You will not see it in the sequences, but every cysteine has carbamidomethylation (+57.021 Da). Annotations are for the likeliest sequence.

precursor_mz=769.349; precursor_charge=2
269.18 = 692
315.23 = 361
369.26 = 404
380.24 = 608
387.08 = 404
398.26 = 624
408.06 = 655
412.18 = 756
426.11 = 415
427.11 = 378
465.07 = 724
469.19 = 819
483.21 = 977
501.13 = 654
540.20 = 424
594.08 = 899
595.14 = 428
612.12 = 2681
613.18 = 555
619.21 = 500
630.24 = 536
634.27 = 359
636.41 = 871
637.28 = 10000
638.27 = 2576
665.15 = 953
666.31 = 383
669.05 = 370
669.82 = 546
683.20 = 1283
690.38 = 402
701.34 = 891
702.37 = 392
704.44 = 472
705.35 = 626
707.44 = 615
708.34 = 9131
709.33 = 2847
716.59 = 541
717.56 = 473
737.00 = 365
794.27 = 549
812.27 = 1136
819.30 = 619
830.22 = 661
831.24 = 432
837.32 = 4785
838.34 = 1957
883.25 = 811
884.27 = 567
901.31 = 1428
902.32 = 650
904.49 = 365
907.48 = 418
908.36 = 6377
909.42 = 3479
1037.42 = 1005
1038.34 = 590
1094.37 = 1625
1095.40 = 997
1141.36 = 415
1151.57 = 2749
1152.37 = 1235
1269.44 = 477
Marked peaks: y3+ (269.18) | y4+ (398.26) | y5+ (469.19) | y6+ (540.20) | y7+ (637.28) | y8+ (708.34) | y9+ (837.32) | y10+ (908.36) | y11+ (1037.42) | y12+ (1094.37) | y13+ (1151.57) | b4+ (387.08) | b6+ (501.13) | b7+ (630.24) | b8+ (701.34) | b9+ (830.22) | b10+ (901.31) | b14+ (1269.44) | y4-H2O+ (380.24) | y7-H2O+ (619.21) | y8-H2O+ (690.38) | y9-H2O+ (819.30) | b5-H2O+ (426.11) | b6-H2O+ (483.21) | b7-H2O+ (612.12) | b8-H2O+ (683.20) | b9-H2O+ (812.27) | b10-H2O+ (883.25) | y7+ iso1 (638.27) | b8+ iso1 (702.37) | y8+ iso1 (709.33) | b9+ iso1 (831.24) | y9+ iso1 (838.34) | b10-H2O+ iso1 (884.27) | b10+ iso1 (902.32) | y10+ iso1 (909.42) | y11+ iso1 (1038.34) | y12+ iso1 (1095.40)
Proposed sequence: EAGEGGEAEAPAAEGGK[Label:13C(6)15N(2)]
Chance of being right: 99%
PTMs: a heavy SILAC label on K17
Molecular formula: C55[13C]6H96N16[15N]2O28
Calculated monoisotopic mass: 1536.6783 Da
Backbone bonds with an ion: 11 of 16
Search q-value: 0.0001
Neutral mass: 1536.683 Da
Residues the ladder does not order: E1-E4, G15-K17

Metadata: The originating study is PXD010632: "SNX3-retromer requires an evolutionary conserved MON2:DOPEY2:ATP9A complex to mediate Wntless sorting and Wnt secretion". Species sampled: Homo sapiens. The study identifies interaction partners of the retromer-associated sorting nexin SNX3 in human cells to understand how SNX3-retromer sorts the Wnt chaperone Wntless. GFP, GFP-SNX3 and GFP-SNX12 expressing RPE-1 cells were SILAC-labelled, immunoisolated with GFP traps, pooled and analysed together in one multiplexed LC-MS/MS dataset. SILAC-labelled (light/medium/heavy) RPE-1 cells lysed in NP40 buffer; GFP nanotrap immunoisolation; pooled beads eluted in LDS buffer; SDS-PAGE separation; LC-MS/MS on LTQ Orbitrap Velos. Proteins were cut into peptides with trypsin. MS2 spectra: CID, acquired on LTQ Orbitrap Velos. Fragment m/z values are accurate only to about 0.5.